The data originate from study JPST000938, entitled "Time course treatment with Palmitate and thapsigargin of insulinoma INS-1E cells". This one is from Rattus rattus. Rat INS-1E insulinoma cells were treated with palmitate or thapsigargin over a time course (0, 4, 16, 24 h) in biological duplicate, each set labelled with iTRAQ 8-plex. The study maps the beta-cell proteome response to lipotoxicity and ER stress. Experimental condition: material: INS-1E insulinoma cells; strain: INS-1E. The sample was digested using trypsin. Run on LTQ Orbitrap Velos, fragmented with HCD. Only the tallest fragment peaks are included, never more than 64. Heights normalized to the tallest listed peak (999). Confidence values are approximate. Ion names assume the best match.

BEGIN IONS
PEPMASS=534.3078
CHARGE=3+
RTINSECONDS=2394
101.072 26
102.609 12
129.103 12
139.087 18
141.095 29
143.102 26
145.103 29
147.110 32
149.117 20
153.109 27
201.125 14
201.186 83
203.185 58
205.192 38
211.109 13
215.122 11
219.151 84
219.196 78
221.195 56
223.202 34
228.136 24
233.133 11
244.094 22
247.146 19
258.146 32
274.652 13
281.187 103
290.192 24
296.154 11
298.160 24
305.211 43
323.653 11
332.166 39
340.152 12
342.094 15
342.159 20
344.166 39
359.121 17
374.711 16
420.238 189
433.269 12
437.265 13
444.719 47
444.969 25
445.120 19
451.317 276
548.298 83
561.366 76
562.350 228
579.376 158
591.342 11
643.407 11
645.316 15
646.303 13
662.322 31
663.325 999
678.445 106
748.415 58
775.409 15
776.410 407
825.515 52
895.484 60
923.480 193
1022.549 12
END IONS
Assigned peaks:
| m/z | ion |
|---|---|
| 451.317 | y1 |
| 579.376 | y2 |
| 290.192 | y2²⁺ |
| 678.445 | y3 |
| 825.515 | y4 |
| 591.342 | y7²⁺ |
| 420.238 | b1 |
| 548.298 | b2 |
| 663.325 | b3 |
| 776.410 | b4 |
| 923.480 | b5 |
| 1022.549 | b6 |
| 561.366 | y2-H2O |
| 562.350 | y2-NH3 |
| 645.316 | b3-H2O |
| 646.303 | b3-NH3 |
| 748.415 | a4 |
| 895.484 | a5 |
| 219.151 | internal FV-CO |
| 228.136 | internal VQ |
| 244.094 | internal QD |
| 247.146 | internal FV |
| 101.072 | Q immonium |
| 305.211 | tag ion |
Sequence: (+304.21)-DQDIFVQK(+304.21), probability 0.99
Modifications: an iTRAQ 8-plex tag on the N-terminus and an iTRAQ 8-plex tag on K8
Molecular formula: C58[13C]14H117N17[15N]2O21
Theoretical neutral mass: 1599.9082 Da
Precursor mass error: -4.1 ppm
Explained intensity: 74%
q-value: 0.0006
Source protein: Biliverdin reductase A (Blvra, P46844)
Neutral mass: 1599.902 Da